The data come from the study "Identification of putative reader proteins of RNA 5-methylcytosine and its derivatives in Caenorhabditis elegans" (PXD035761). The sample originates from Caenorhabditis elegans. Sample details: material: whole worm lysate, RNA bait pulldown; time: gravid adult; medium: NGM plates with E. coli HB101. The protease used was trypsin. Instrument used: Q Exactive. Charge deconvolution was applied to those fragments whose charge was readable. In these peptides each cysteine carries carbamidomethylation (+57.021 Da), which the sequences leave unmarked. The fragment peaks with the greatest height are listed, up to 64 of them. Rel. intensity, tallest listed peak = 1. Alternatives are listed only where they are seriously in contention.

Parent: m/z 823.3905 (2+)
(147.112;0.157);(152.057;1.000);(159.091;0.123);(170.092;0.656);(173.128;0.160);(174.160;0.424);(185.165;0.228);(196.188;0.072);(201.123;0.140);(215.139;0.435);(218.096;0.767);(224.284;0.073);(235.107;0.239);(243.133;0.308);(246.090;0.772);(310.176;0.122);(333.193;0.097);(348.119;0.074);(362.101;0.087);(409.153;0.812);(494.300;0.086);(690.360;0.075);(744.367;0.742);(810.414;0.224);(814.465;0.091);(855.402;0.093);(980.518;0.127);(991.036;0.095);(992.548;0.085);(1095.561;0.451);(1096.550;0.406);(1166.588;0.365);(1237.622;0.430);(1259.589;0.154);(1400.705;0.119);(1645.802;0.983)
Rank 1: NMYAAN[+0.9840]GIGCVLAYK
Estimated confidence: almost certain
Other contenders: none
PTMs: deamidation on N6 | Chemical formula: C72H112N18O22S2 | Calculated mass: 1644.7640 Da | Precursor mass error: +1.5 ppm | Matched intensity: 39% | Bonds covered: 9 of 14 | Source protein: RNA polymerase-associated protein CTR9 (ctr-9, Q03560) | Location: 677-691 | Order not fixed by the main ion series: N1-M2, G7-I8, G9-V11, L12-A13
Explained peaks: y_1 at 147.112; y_2 at 310.176; y_4 at 494.300; y_7 at 810.414; y_9 at 980.518; y_10 at 1095.561; y_11 at 1166.588; y_12 at 1237.622; y_13 at 1400.705; b_2 at 246.090; b_3 at 409.153; a_2 at 218.096